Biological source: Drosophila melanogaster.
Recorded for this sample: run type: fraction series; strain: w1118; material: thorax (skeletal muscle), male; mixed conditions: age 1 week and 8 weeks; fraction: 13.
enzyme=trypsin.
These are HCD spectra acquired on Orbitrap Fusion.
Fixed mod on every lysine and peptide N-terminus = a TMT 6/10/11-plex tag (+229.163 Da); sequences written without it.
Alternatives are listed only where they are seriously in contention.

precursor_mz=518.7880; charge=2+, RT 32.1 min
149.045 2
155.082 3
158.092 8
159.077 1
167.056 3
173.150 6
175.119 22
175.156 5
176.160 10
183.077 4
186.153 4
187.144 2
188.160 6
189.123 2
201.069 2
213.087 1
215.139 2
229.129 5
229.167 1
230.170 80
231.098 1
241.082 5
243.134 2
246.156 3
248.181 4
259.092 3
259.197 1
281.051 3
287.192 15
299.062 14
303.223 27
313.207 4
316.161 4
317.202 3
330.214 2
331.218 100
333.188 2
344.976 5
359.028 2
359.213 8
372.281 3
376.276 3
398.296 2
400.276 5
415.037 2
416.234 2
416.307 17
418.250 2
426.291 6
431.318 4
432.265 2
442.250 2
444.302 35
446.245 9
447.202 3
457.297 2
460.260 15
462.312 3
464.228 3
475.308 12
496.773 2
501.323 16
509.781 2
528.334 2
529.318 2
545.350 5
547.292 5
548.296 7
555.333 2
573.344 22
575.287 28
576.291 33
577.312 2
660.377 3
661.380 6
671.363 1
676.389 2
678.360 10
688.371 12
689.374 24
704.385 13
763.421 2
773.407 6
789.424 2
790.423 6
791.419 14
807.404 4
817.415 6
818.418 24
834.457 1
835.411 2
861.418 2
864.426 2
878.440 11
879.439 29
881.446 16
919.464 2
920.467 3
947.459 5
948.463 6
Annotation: 175.12 -> y1 +R; 246.16 -> y2 +A; 333.19 -> y3 +S; 464.23 -> y4 +M; 577.31 -> y5 +I; 678.36 -> y6 +T; 359.21 -> b1 +E; 460.26 -> b2 +T; 573.34 -> b3 +I; 704.39 -> b4 +M; 791.42 -> b5 +S; 158.09 -> y1-NH3; 229.13 -> y2-NH3; 316.16 -> y3-NH3; 447.20 -> y4-NH3; 442.25 -> b2-H2O; 555.33 -> b3-H2O; 773.41 -> b5-H2O; 331.22 -> a1; 432.27 -> a2; 545.35 -> a3; 676.39 -> a4; 763.42 -> a5; 509.78 -> precursor-H2O 2+; 230.17 -> whole tag
Call: ETIMSAR
How sure: almost certain, 99%
Other candidates: none
Modifications: only the fixed ones; Protein match: DNA-directed RNA polymerase II subunit Rpb4 (Polr2D, Q9VEA5); Organism: Drosophila melanogaster; Residues the ladder does not order: none